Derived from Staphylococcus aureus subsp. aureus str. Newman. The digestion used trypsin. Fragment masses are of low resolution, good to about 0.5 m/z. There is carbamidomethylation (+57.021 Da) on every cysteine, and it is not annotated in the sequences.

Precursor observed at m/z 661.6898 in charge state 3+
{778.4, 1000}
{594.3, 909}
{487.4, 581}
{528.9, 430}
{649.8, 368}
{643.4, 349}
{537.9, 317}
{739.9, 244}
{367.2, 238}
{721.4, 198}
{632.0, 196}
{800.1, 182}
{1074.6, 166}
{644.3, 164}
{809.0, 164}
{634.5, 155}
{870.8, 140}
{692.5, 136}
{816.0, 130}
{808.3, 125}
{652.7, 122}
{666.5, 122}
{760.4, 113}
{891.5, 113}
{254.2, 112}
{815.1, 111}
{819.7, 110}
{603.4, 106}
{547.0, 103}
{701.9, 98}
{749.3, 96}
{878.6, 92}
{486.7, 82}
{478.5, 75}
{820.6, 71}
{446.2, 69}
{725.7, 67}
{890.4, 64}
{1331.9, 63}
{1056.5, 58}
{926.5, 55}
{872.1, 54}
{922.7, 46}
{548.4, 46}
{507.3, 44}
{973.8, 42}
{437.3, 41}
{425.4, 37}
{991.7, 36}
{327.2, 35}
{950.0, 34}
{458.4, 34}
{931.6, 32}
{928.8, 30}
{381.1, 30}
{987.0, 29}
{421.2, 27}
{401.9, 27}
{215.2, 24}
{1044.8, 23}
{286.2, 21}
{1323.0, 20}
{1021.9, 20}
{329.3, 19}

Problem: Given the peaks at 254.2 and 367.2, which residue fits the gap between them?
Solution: gap=113.0; residue=leucine or isoleucine (L/I); residue mass=113.1

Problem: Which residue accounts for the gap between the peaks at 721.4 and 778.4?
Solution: Observed difference: 57.0. Matching residue: glycine (G). Residue mass: 57.0.

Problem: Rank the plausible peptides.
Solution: (+26.02)-LNLPDLPTTTIGSFPQSR - 0.85

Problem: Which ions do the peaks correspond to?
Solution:
487.4 → y4
634.5 → y5
721.4 → y6
778.4 → y7
891.5 → y8
809.0 → y15^2+
922.7 → y17^2+
254.2 → b2
367.2 → b3
692.5 → b6
991.7 → b9
547.0 → b10^2+
603.4 → b11^2+
632.0 → b12^2+
749.3 → b14^2+
800.1 → y15-H2O^2+
1074.6 → b10-H2O
537.9 → b10-H2O^2+
594.3 → b11-H2O^2+
666.5 → b13-H2O^2+
739.9 → b14-H2O^2+
760.4 → y14^2+ or y7-H2O

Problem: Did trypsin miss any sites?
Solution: Zero.